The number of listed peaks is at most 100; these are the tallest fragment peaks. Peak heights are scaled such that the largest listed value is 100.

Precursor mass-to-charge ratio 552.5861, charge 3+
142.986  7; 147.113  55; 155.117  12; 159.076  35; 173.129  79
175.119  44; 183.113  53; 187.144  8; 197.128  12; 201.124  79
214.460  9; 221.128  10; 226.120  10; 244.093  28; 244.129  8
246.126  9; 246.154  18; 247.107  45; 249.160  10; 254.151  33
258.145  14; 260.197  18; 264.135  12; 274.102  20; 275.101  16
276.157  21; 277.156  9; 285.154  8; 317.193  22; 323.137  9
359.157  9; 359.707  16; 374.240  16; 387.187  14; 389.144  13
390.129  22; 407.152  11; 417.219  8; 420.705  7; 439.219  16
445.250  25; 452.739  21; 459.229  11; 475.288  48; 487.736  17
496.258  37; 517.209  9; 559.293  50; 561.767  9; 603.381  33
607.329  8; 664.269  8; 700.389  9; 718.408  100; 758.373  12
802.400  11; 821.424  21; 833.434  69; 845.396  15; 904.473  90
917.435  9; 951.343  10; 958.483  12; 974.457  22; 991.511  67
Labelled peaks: 175.119 y1; 246.154 y2; 317.193 y3; 445.250 y4; 559.293 y5; 917.435 y8; 459.229 y8(2+); 974.457 y9; 487.736 y9(2+); 407.152 b3; 275.101 b2-17; 389.144 b3-18; 390.129 b3-17; 517.209 b4-18; 664.269 b5-18; 951.343 b8-18; 264.135 a2; 359.157 internal-DDK
Candidate: QYDQFGDDKNQAAR
Confidence: very high, 99%
Modified residues: none; Theoretical neutral mass: 1654.7336 Da; Precursor error: +1.8 ppm; Bonds covered: 8 of 13; Organism: Rattus norvegicus; Neutral mass: 1654.736 Da

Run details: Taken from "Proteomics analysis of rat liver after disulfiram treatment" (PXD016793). The sample analysed here came from Rattus norvegicus. Conditions of this sample: strain: Sprague-Dawley; material: liver; treatment: none (standard diet alone); dose: 0 mg/kg body weight; medium: standard diet; time: 12 weeks. Proteolysis: trypsin. The instrument was Q Exactive, and the fragmentation method was HCD.